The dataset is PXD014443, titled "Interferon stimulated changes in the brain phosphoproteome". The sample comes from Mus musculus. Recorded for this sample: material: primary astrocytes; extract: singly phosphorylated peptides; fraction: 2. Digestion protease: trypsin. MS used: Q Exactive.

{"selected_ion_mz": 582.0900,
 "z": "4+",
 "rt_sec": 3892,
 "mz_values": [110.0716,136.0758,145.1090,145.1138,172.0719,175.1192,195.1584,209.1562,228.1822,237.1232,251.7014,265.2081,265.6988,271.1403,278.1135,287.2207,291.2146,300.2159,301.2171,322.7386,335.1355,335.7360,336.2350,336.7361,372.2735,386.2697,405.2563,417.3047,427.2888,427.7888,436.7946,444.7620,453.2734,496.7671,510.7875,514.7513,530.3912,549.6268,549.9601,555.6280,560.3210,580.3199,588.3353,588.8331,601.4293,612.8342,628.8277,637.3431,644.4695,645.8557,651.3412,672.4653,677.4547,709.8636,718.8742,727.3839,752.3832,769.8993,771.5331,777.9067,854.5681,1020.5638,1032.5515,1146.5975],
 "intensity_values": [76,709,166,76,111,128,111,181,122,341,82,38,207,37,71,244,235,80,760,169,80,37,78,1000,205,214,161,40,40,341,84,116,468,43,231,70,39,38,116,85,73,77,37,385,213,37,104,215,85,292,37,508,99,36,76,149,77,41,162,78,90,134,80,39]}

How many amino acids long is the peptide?
Number of residues: 16.

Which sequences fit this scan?
[iTRAQ4plex]-K[iTRAQ4plex]LAAVTYNGVDNNK[iTRAQ4plex]NK[iTRAQ4plex]
Confidence in the match: 99%

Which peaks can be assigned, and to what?
291.2146 is y1; 405.2563 is y2; 677.4547 is y3; 453.2734 is y5²⁺; 1020.5638 is y6; 510.7875 is y6²⁺; 560.3210 is y7²⁺; 588.8331 is y8²⁺; 645.8557 is y9²⁺; 727.3839 is y10²⁺; 777.9067 is y11²⁺; 417.3047 is b1; 209.1562 is b1²⁺; 530.3912 is b2; 265.6988 is b2²⁺; 601.4293 is b3; 301.2171 is b3²⁺; 672.4653 is b4; 336.7361 is b4²⁺; 771.5331 is b5; 386.2697 is b5²⁺; 436.7946 is b6²⁺; 444.7620 is y5-NH3²⁺; 580.3199 is y8-NH3²⁺; 637.3431 is y9-NH3²⁺; 718.8742 is y10-NH3²⁺; 854.5681 is b6-H2O; 427.7888 is b6-H2O²⁺; 644.4695 is a4; 172.0719 is int(NG); 271.1403 is int(NGV); 278.1135 is int(YN); 335.1355 is int(YNG); 136.0758 is Y immonium; 145.1090 is tag ion

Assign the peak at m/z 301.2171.
m/z 301.2171 corresponds to b3²⁺, i.e. the first 3 residues (KLA), charge 2+.

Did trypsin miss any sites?
2, located after K1 and K14.